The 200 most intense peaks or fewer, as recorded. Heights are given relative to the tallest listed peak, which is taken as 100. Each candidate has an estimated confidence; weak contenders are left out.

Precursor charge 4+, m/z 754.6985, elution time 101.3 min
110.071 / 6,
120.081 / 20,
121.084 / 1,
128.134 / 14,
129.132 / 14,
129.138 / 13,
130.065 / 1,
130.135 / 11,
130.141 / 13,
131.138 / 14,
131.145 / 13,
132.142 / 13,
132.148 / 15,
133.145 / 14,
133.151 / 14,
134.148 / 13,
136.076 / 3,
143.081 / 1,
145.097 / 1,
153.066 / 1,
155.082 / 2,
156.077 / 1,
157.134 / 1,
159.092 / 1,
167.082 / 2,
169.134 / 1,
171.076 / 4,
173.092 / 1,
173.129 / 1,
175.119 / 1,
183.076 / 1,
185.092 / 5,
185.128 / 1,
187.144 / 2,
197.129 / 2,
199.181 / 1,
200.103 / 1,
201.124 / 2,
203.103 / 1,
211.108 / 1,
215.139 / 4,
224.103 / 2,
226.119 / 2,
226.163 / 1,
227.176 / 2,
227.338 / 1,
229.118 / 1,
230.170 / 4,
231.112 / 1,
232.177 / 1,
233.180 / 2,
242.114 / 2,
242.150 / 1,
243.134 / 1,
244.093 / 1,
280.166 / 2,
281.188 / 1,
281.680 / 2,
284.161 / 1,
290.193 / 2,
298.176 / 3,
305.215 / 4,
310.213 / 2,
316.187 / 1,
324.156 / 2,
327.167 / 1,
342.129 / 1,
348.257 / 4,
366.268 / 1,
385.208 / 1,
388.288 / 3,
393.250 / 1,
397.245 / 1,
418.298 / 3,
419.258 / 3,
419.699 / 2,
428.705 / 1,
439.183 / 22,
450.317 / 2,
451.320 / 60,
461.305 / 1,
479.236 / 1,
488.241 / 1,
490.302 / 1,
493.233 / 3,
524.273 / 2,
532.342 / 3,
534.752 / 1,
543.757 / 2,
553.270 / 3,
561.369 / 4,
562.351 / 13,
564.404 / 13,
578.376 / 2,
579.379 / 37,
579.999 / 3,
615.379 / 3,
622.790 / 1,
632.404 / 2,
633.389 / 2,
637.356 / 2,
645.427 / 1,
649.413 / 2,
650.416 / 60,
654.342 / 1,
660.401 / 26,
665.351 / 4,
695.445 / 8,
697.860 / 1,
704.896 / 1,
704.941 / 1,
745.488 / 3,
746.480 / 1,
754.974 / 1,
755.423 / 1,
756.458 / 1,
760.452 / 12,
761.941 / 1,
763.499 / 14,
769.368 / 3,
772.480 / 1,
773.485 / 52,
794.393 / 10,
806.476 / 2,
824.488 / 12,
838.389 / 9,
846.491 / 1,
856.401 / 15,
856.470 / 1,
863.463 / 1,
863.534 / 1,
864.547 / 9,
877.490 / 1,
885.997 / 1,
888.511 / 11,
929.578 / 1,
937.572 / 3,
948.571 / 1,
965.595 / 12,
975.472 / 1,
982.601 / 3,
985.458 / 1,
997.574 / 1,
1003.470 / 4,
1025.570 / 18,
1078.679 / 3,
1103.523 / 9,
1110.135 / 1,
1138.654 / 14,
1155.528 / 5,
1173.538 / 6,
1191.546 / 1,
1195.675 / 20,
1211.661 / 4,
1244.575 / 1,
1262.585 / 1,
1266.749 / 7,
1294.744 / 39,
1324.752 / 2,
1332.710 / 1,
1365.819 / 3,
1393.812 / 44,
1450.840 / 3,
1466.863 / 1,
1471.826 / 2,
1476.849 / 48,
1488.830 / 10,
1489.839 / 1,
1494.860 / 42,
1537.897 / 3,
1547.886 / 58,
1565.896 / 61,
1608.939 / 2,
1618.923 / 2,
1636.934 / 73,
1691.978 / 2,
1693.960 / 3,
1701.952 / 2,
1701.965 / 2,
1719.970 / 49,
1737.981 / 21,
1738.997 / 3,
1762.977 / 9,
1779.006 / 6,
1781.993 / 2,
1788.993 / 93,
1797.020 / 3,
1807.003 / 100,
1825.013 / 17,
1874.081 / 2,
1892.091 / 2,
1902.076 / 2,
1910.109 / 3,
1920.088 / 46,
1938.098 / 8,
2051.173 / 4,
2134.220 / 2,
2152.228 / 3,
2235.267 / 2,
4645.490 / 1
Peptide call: [TMTpro]-LLNDQHLGVVTAATSLITTLAQK[TMTpro] [99%]
Mods: a TMTpro tag on the N-terminus and a TMTpro tag on K23
Monoisotopic mass: 3014.7625 Da
Precursor mass error: +0.8 ppm
Backbone bonds with an ion: 21 of 22
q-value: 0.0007
Protein match: AP-2 complex subunit alpha-2 (Ap2a2, P18484)
Observed mass: 3014.765 Da
Specificity: one end was not made by the enzyme
Interpreted peaks:
1807.003 → b15-18
1636.934 → b13
1565.896 → b12
451.320 → y1
650.416 → y3
1547.886 → b12-18
1719.970 → b14-18
1476.849 → b11-18
1920.088 → b16-18
1393.812 → b10
1494.860 → b11
1294.744 → b9
579.379 → y2
1737.981 → b14
1195.675 → b8
1025.570 → b6
1825.013 → b15
132.148 → reporter ion
763.499 → y4
129.132 → reporter ion
1138.654 → b7
128.134 → reporter ion
133.145 → reporter ion
133.151 → reporter ion
131.138 → reporter ion
134.148 → reporter ion
130.141 → reporter ion
129.138 → reporter ion
132.142 → reporter ion
562.351 → y2-17
131.145 → reporter ion
760.452 → b4
965.595 → y6
888.511 → b5
130.135 → reporter ion
864.547 → y5
1938.098 → b16
1266.749 → a9
110.071 → imm. H
185.092 → TT-18 internal
2051.173 → b17
305.215 → cleaved tag
561.369 → y2-18
215.139 → IT internal
2152.228 → b18
298.176 → ITT-18 internal
1365.819 → a10
1738.997 → b14 isotope
1537.897 → a12
1078.679 → y7
1910.109 → a16
1797.020 → a15
745.488 → y4-18
418.298 → b1
2235.267 → b19-18
187.144 → IT-28 internal
1608.939 → a13
632.404 → y3-18
2134.220 → b18-18
197.129 → IT-18 internal
1618.923 → b13-18
633.389 → y3-17
281.680 → y2-17(2+)
227.176 → LI internal
155.082 → TA-18 internal
290.193 → y2(2+)
201.124 → VT internal
199.181 → LI-28 internal
316.187 → ITT internal
203.103 → TT internal
185.128 → LA internal
173.092 → TA internal
1466.863 → a11
173.129 → VT-28 internal
746.480 → y4-17
645.427 → b3
143.081 → AA internal
157.134 → LA-28 internal
145.097 → TA-28 internal
244.093 → DQ internal
200.103 → AQ internal
226.163 → y1(2+)
948.571 → y6-17
997.574 → a6

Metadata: Organism(s): Rattus norvegicus. Conditions of this sample: material: hippocampus; time: aged (70 weeks old at start); tmt mix: ethanol gavage and water gavage rats; fraction: 7. The protein sample was treated with trypsin for digestion. The instrument was Q Exactive HF.